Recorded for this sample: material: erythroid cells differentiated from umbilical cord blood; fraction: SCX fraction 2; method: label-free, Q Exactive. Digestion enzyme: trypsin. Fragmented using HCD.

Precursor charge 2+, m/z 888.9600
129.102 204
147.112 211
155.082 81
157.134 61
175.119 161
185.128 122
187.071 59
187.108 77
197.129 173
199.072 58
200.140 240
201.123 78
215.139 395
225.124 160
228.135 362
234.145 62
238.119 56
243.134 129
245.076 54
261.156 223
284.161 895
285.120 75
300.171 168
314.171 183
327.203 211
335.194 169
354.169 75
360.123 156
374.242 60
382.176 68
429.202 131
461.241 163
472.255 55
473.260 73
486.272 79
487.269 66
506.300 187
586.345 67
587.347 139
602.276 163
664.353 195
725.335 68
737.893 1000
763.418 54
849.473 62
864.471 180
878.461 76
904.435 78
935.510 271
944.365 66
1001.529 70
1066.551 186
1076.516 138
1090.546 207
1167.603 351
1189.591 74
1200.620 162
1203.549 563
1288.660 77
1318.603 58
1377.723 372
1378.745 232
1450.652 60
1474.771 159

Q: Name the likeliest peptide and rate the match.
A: GTSGPPLTMATVSLETSK, 99%

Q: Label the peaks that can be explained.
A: [(129.102, "y1-H2O"), (147.112, "y1"), (234.145, "y2"), (285.120, "b4-H2O"), (335.194, "y3"), (382.176, "b5-H2O"), (664.353, "y6"), (737.893, "y14(2+)"), (763.418, "y7"), (864.471, "y8"), (935.510, "y9"), (1066.551, "y10"), (1167.603, "y11"), (1377.723, "y13"), (1474.771, "y14")]

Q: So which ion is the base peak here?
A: m/z 737.893: y14(2+), the last 14 residues (PPLTMATVSLETSK), charge 2+.